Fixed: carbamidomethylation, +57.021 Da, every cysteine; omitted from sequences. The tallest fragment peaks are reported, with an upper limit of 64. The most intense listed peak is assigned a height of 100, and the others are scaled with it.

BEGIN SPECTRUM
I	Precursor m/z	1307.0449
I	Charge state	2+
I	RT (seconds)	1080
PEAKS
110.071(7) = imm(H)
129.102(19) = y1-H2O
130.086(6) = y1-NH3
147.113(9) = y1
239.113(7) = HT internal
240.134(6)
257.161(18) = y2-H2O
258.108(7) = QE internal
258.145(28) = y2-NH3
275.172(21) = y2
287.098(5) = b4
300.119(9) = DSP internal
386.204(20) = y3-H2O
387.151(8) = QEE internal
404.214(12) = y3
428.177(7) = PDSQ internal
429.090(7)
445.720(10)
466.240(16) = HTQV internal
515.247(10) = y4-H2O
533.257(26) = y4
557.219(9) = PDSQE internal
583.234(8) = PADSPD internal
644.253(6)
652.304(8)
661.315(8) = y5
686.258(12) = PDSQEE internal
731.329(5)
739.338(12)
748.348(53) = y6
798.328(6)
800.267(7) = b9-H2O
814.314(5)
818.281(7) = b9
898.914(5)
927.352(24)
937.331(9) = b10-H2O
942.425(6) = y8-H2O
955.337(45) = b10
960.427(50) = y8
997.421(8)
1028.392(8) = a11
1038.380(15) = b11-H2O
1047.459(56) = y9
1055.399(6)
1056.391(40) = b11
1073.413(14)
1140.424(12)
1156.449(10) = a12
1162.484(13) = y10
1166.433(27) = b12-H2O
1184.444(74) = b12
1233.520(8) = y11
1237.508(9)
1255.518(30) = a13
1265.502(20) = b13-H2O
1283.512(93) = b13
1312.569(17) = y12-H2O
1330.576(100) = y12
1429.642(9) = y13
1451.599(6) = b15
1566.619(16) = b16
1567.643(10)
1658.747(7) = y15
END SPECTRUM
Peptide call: GGGDEESGEHTQVPADSPDSQEEQK, probability 0.99
Mods: none
Monoisotopic mass: 2612.0746 Da
Error: +0.2 ppm
Explained intensity: 87%
Cleavages seen: 16 of 24
Taxon: Homo sapiens
Stretches of unproven order: G1-D4, E5-E9, P18-D19

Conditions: Sample organism: Homo sapiens. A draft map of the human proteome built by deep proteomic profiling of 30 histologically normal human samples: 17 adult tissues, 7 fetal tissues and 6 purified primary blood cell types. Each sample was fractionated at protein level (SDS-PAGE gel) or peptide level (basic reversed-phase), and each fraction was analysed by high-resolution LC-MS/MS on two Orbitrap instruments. Sample conditions: clinical group: histologically normal; time: adult; material: adrenal gland; extract: basic reversed-phase peptide fractionation; method: basic reversed-phase fractionation, LTQ Orbitrap Velos; fraction: 10. Digested with trypsin. Fragmentation used: HCD.